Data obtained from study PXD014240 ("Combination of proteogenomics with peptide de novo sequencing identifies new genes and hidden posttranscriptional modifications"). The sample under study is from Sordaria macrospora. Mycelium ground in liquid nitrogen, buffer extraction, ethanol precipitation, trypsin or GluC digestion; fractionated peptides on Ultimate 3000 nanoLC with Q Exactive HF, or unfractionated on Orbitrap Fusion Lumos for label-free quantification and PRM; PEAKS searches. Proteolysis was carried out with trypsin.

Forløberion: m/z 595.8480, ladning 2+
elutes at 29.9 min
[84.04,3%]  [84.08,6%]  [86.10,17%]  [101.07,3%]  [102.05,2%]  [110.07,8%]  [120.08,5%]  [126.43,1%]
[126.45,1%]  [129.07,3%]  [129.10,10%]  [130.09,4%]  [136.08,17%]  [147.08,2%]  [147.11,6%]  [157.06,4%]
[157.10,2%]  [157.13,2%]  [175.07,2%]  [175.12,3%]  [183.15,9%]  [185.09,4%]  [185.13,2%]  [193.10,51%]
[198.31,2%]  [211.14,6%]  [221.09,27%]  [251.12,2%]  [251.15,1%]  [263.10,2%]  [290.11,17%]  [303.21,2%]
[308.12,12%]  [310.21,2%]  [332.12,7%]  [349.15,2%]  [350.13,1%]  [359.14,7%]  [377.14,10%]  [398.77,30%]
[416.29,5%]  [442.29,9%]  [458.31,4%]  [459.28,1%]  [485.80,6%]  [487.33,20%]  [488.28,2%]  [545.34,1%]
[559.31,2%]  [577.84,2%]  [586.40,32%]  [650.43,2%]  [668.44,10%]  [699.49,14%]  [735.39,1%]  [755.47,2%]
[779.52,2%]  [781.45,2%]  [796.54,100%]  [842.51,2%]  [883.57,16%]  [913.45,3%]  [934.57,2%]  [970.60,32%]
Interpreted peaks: 147.11 y1, 303.21 y2, 416.29 y3, 487.33 y4, 586.40 y5, 699.49 y6, 796.54 y7, 398.77 y7^2, 883.57 y8, 442.29 y8^2, 970.60 y9, 485.80 y9^2, 221.09 b2, 308.12 b3, 129.10 y1-H2O, 130.09 y1-NH3, 779.52 y7-NH3, 290.11 b3-H2O, 377.14 b4-H2O, 193.10 a2, 147.08 int SS-CO, 157.06 int SS-H2O, 157.10 int SP-CO, 157.13 int AL-CO, 175.07 int SS, 183.15 int PI-CO, 185.09 int SP, 185.13 int AL, 211.14 int PI, 310.21 int PIV, 84.08 Imm-K-NH3, 86.10 Imm-L/I, 136.08 Imm-Y
Best match: GYSSPIVALRK (confidence 99%)
Calculated mass: 1189.6819 Da | Precursor mass error: -0.4 ppm | Explained intensity: 84% | Bond coverage: 9 of 10 | Protein: homoisocitrate dehydrogenase (SMACR_00496, A0A8S9A0K1) | Neutral mass: 1189.681 Da | Order not shown by the fragments: G1-Y2